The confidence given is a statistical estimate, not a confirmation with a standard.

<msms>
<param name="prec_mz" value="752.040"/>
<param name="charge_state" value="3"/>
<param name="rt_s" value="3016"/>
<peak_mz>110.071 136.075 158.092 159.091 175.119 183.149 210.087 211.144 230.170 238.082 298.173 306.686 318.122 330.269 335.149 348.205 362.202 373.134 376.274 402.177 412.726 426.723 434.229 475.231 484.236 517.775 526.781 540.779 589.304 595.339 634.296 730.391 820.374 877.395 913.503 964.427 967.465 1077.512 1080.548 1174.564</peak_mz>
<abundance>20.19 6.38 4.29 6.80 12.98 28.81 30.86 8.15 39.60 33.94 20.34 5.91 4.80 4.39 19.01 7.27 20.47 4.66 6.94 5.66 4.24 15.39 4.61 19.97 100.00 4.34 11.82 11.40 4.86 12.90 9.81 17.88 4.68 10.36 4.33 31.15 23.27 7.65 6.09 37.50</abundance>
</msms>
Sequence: (tmt)-HK(succ)QEDIPISGWAVEC(cam)R - probable, 85%
Calculated monoisotopic mass: 2253.1051 Da; Backbone bonds with an ion: 12 of 15; Source protein: Propionyl-CoA carboxylase alpha chain, mitochondrial (Pcca, Q91ZA3); Neutral mass: 2253.098 Da; Order not fixed by the main ion series: H1-K2, A12-E14
Ions assigned: 110.071 -> imm. H, 158.092 -> y1-NH3, 159.091 -> imm. W, 175.119 -> y1, 183.149 -> internal IP-CO, 211.144 -> internal IP, 230.170 -> cleaved tag, 298.173 -> b2++, 318.122 -> y2-NH3, 335.149 -> y2, 362.202 -> b3++, 373.134 -> internal QED, 402.177 -> y6-NH3++, 426.723 -> b4++, 475.231 -> b5-H2O++, 484.236 -> b5++, 540.779 -> b6++, 589.304 -> b7++, 595.339 -> b2, 634.296 -> y5, 820.374 -> y6, 877.395 -> y7, 964.427 -> y8, 967.465 -> b5, 1077.512 -> y9, 1080.548 -> b6, 1174.564 -> y10

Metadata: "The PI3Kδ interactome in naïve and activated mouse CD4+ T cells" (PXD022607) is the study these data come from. The sample analysed here came from Mus musculus. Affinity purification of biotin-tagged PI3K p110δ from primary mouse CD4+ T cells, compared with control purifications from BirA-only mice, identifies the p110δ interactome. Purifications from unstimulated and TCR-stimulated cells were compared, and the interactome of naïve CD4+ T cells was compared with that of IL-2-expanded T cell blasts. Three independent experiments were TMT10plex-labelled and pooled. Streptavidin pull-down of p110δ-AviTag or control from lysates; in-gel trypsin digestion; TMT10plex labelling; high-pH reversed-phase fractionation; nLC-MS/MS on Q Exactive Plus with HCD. Sample details: material: CD4+ T cell blasts; extract: streptavidin affinity purification; mixed: p110δ-AviTag vs control pull-down, unstimulated vs TCR-stimulated. The digest was prepared with trypsin. The spectra come from Q Exactive Plus, and fragmentation was by HCD.